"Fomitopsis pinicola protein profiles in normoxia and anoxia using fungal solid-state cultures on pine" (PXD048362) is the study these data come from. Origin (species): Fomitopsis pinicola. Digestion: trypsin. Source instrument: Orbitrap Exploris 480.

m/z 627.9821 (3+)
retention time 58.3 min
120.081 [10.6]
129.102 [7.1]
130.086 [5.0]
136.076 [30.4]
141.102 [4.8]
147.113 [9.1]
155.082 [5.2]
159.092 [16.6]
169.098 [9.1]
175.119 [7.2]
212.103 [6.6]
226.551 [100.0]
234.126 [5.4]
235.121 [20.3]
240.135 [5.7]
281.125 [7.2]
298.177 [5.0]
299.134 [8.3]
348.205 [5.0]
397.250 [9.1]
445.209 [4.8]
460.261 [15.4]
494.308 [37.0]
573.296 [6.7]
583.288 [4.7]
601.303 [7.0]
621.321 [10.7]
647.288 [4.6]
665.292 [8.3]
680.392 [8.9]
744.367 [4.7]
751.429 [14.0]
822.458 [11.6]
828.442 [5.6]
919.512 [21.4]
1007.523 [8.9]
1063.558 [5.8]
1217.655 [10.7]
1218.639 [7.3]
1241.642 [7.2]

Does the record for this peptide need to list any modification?
Yes, the following: oxidation on M6.

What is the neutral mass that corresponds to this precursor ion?
Subtract 1.00728 from the m/z and multiply the result by 3: 1880.924 Da.

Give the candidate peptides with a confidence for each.
YGPSLM[Oxidation]PGGSPAAWPHIK (prob. 99%)

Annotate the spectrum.
494.308 y4; 136.076 immonium Y; 919.512 y8; 235.121 int PH; 159.092 immonium W; 460.261 y8^2; 751.429 y6; 822.458 y7; 1217.655 y12; 147.113 y1; 169.098 int PA; 397.250 y3; 680.392 y5; 299.134 int PGGS; 665.292 b6; 129.102 y1-18; 212.103 int PGG; 1063.558 y10; 240.135 int PAA; 155.082 int GP; 348.205 int PHI; 298.177 int PSL; 130.086 y1-17; 141.102 int PA-28; 445.209 int PSLM[Oxidation]; 647.288 b6-18

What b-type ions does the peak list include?
b6.

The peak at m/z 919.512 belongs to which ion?
You are looking at y8 at m/z 919.512, which corresponds to the last 8 residues (PAAWPHIK), charge 1+.

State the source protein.
6-phosphogluconate dehydrogenase, decarboxylating (DAEQUDRAFT_719980, A0A165UEN0, Daedalea quercina), residues 139 to 156; it is shared, with other genes numbering 1.